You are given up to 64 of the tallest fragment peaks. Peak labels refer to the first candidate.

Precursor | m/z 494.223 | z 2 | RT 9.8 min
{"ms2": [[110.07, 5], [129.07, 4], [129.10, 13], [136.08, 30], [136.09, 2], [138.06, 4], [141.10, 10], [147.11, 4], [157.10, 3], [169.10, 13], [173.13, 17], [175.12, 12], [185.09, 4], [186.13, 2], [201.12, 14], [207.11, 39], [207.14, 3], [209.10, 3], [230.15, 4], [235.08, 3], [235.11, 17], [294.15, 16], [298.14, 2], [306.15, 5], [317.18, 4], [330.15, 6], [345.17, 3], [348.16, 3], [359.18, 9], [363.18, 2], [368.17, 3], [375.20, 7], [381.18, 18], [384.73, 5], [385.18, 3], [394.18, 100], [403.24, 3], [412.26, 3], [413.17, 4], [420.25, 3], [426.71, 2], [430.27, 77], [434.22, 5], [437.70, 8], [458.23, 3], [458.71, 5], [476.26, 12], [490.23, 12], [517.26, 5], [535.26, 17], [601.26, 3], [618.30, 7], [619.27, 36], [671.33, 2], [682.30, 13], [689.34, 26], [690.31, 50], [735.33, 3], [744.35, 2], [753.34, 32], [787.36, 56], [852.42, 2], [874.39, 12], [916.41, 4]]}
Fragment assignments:
175.12 y1+
434.22 y3+
535.26 y4+
682.30 y5+
753.34 y6+
916.41 y7+
458.71 y7++
235.11 b2+
306.15 b3+
359.18 y2-H2O+
517.26 y4-H2O+
618.30 y5-CH4SO+
689.34 y6-CH4SO+
735.33 y6-H2O+
368.17 y6-H2O++
490.23 b5-CH4SO+
207.11 a2+
136.08 imm Y
Best match: AYAM[+15.9949]TGW[+15.9949]R
Reliability: 75%
Alternatives: something else [25%]
Observed mass: 986.431 Da

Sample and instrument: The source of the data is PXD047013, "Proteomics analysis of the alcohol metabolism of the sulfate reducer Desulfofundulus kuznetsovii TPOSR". Sample source (organism): Desulfofundulus sp. TPOSR. Sample details: strain: TPOSR (DSM 110707); genome: GCF_011393055.1; material: cells; treatment: lactate (20 mM) as electron donor; time: mid-exponential phase. Proteolysis was carried out with trypsin. Spectra were acquired by HCD fragmentation; the instrument was Orbitrap Exploris 480.